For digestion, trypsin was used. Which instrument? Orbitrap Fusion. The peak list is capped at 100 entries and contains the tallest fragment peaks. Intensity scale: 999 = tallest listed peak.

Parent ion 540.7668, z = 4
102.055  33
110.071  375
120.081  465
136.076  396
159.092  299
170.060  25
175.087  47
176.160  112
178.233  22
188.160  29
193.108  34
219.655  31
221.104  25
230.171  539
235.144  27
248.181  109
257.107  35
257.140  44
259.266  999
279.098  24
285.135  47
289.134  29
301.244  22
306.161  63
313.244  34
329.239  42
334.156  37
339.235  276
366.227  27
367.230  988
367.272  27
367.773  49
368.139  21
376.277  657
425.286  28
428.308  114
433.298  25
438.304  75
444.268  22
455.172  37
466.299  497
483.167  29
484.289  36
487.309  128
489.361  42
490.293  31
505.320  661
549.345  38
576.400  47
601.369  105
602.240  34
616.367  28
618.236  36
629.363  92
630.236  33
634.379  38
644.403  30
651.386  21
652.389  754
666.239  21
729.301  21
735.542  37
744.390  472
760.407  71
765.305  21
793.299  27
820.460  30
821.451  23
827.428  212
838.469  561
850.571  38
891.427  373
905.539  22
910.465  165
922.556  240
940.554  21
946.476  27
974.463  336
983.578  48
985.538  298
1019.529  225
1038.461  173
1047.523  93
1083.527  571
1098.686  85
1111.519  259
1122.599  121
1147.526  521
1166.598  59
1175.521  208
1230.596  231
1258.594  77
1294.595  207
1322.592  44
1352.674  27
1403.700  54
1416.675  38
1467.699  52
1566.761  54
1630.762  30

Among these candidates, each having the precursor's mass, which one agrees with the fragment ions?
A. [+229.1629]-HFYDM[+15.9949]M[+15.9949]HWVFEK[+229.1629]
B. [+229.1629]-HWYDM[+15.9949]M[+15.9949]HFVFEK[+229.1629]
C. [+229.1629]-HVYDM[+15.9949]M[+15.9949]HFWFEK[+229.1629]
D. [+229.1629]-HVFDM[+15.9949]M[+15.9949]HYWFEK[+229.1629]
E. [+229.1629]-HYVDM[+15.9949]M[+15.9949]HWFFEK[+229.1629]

Answer C: [+229.1629]-HVYDM[+15.9949]M[+15.9949]HFWFEK[+229.1629].

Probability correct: 99%
Ion assignments: imm. E (102.055), imm. H (110.071), imm. F (120.081), imm. Y (136.076), imm. W (159.092), intact tag (230.171), internal HF-CO (257.140), internal YD (279.098), internal HF (285.135), internal FW-CO (306.161), internal FW (334.156), a1 (339.235), b1 (367.230), y1 (376.277), a2 (438.304), b2 (466.299), y2-H2O (487.309), y2 (505.320), a3 (601.369), b3 (629.363), y3-H2O (634.379), y3 (652.389), b4 (744.390), y4-H2O (820.460), b5-CH4SO (827.428), y4 (838.469), b5 (891.427), b6-CH4SO (974.463), y5 (985.538), b6 (1038.461), b7-CH4SO (1111.519), y6 (1122.599), a7 (1147.526), b7 (1175.521), b8-CH4SO (1258.594), a8 (1294.595), b8 (1322.592), y8-CH4SO (1352.674), y8 (1416.675), y9-CH4SO (1467.699), y10-CH4SO (1630.762)